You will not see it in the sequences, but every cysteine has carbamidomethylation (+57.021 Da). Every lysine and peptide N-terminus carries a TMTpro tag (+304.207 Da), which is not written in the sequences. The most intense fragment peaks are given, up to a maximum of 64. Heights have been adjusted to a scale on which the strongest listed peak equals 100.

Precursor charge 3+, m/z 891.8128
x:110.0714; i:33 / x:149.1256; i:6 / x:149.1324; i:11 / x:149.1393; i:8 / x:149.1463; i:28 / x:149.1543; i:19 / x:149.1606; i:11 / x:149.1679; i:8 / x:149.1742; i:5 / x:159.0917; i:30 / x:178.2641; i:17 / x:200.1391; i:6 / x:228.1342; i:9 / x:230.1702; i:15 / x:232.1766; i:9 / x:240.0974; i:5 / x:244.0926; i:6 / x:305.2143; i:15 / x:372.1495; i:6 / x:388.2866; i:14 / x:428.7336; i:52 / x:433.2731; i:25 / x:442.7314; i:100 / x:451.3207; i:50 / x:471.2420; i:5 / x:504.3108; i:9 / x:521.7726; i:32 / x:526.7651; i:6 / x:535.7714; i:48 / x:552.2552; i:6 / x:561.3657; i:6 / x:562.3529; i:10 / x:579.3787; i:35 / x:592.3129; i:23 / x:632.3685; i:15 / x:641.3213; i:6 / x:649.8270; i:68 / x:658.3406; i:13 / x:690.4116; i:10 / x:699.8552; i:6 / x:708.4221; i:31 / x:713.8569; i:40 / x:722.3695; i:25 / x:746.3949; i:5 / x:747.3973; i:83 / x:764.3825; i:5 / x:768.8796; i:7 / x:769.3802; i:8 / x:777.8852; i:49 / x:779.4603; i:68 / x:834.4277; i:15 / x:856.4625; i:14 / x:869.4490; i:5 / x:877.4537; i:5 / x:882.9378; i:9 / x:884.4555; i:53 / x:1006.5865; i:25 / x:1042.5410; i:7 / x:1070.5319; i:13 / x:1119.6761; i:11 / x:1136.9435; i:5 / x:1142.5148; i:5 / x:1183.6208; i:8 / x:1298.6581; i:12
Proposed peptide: QAQDHWLDQQLNIAEQK
Confidence: confident, 99%
Chemical formula: C105[13C]14H187N29[15N]4O36
Calculated monoisotopic mass: 2672.4168 Da
Precursor error: -0.1 ppm
Share of listed intensity explained: 75%
Bond coverage: 15 of 16
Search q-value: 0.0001
Protein match: Serine/threonine-protein phosphatase CPPED1 (Cpped1, Q8BFS6)
Protein positions: 179-195
Precursor neutral mass: 2672.417 Da
Residues whose order the peaks leave open: N12-I13
Peak annotations: b5++ = 442.7314, b4 = 747.3973, b8++ = 649.8270, y4 = 779.4603, b5 = 884.4555, y1 = 451.3207, b10++ = 777.8852, b6++ = 535.7714, b9++ = 713.8569, y2 = 579.3787, imm H = 110.0714, y3 = 708.4221, imm W = 159.0917, b1 = 433.2731, y6 = 1006.5865, b7++ = 592.3129, b11++ = 834.4277, tag ion = 305.2143, b3 = 632.3685, a5 = 856.4625, b6 = 1070.5319, b8 = 1298.6581, y7 = 1119.6761, y3-H2O = 690.4116, y2-NH3 = 562.3529, b2 = 504.3108, int. LN = 228.1342, b12-NH3++ = 882.9378, b10-H2O++ isotope = 769.3802, b7 = 1183.6208, a6 = 1042.5410, b10-H2O++ = 768.8796, b6-H2O++ = 526.7651, int. DQQ = 372.1495, int. LN-CO = 200.1391, y2-H2O = 561.3657, int. QD = 244.0926, int. DHWL = 552.2552

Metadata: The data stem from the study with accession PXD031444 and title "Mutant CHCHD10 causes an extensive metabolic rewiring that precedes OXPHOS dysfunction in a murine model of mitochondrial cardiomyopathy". Source species: Mus musculus. Sample conditions: material: heart. enzyme=trypsin. Recorded with HCD fragmentation (instrument: Orbitrap Fusion Lumos).